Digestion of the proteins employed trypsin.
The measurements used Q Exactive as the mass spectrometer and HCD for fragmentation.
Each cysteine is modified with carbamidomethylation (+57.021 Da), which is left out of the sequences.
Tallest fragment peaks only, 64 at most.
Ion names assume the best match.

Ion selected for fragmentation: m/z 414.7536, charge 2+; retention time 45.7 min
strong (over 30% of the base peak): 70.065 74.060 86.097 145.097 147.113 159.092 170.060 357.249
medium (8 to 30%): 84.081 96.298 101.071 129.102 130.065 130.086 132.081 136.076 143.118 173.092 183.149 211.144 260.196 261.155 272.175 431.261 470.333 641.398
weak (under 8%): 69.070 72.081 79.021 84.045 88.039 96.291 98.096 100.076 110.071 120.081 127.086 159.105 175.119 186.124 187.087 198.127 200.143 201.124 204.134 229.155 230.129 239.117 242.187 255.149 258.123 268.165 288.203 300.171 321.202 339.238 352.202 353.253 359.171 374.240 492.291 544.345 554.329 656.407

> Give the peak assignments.
  70.065 Imm-P
  74.060 a(1)
  84.081 Imm-K-NH3
  86.097 Imm-L/I
  129.102 y(1)-H2O
  130.086 y(1)-NH3
  145.097 a(2)
  147.113 y(1)
  159.092 Imm-W
  173.092 b(2)
  183.149 internal-IP-CO
  211.144 internal-IP
  230.129 internal-AW-CO
  242.187 y(2)-H2O
  258.123 internal-AW
  260.196 y(2)
  272.175 internal-WI-CO
  300.171 internal-WI
  339.238 y(3)-H2O
  357.249 y(3)
  359.171 b(3)
  470.333 y(4)
  656.407 y(5)

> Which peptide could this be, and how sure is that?
TAWIPLK, probability 99%
Further peaks fit a co-eluting peptide: WPIGLGGK (2+), giving y(2) 204.134, y(3) 261.155, y(4) 374.240, y(5) 431.261, y(6) 544.345, y(7) 641.398